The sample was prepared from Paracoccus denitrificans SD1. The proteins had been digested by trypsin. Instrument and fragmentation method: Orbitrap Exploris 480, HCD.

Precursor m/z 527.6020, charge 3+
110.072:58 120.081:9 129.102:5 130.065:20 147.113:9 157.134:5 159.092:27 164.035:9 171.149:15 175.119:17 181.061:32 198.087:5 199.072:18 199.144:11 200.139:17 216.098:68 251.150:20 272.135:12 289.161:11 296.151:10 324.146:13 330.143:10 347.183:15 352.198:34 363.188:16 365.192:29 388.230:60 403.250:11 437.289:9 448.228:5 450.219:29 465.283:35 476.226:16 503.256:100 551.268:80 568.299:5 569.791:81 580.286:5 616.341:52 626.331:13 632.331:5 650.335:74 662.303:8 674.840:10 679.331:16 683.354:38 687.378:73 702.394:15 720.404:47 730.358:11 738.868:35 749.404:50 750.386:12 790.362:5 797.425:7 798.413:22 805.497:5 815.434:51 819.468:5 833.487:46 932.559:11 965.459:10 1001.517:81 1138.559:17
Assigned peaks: 110.072 immonium H, 159.092 immonium W, 175.119 y1, 198.087 b2-H2O, 199.072 b2-NH3, 216.098 b2, 251.150 internal-IH, 272.135 y2-NH3, 289.161 y2, 296.151 internal-HW-CO, 324.146 internal-HW, 330.143 b3, 365.192 internal-NIH, 388.230 y3, 503.256 y4, 569.791 y9++, 580.286 b5, 616.341 y5, 626.331 y10++, 674.840 y11-NH3++, 683.354 y11++, 687.378 y6, 738.868 y12-NH3++, 797.425 y7-H2O, 798.413 y7-NH3, 815.434 y7, 965.459 b8, 1001.517 y8
Best candidate: SQNIHWQALDVNR 0.99
Calculated monoisotopic mass: 1579.7855 Da
Precursor mass error: -0.9 ppm
Matched intensity: 57%
Protein: Multifunctional fusion protein (cysC, A1BAB6)
Protein's organism: Paracoccus denitrificans
Likely co-fragmented peptide: ITHLPTGIVVTSSEK (3+), giving 147.113 y1, 352.198 b3, 363.188 y3, 450.219 y4, 465.283 b4, 551.268 y5, 650.335 y6, 720.404 b7, 749.404 y7, 833.487 b8, 932.559 b9